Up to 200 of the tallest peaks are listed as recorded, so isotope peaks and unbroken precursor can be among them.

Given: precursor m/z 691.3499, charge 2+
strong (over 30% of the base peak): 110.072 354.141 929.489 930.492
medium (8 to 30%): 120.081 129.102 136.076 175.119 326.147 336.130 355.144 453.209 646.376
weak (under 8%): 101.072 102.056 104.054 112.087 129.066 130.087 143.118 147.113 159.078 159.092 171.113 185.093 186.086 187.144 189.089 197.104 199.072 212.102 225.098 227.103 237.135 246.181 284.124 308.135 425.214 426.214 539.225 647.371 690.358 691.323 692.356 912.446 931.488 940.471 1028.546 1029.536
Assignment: (ac)-SSHVPADMINLR - 0.90
Elemental formula: C58H96N18O19S
Backbone bonds with an ion: 4 of 11
Source protein: Ubiquitin-like protein 3 (Ubl3, Q9Z2M6)
Location: 2-13
Observed mass: 1380.685 Da
Annotated peaks: 102.056: a_1; 104.054: imm(M); 110.072: imm(H); 112.087: imm(R-NH3); 175.119: y_1; 189.089: a_2; 197.104: internal-SH-CO; 199.072: b_2-H2O; 225.098: internal-SH; 237.135: internal-HV; 284.124: internal-PAD; 326.147: a_3; 336.130: b_3-H2O; 354.141: b_3; 355.144: b_3 isotope; 425.214: a_4; 426.214: a_4 isotope; 453.209: b_4; 646.376: y_5; 929.489: y_8; 930.492: y_8 isotope; 931.488: y_8 2nd isotope; 1028.546: y_9

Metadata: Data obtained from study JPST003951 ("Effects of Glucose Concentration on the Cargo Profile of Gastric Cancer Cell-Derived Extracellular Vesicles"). Derived from Mus musculus. Proteolysis was carried out with trypsin. Data were collected on Q Exactive.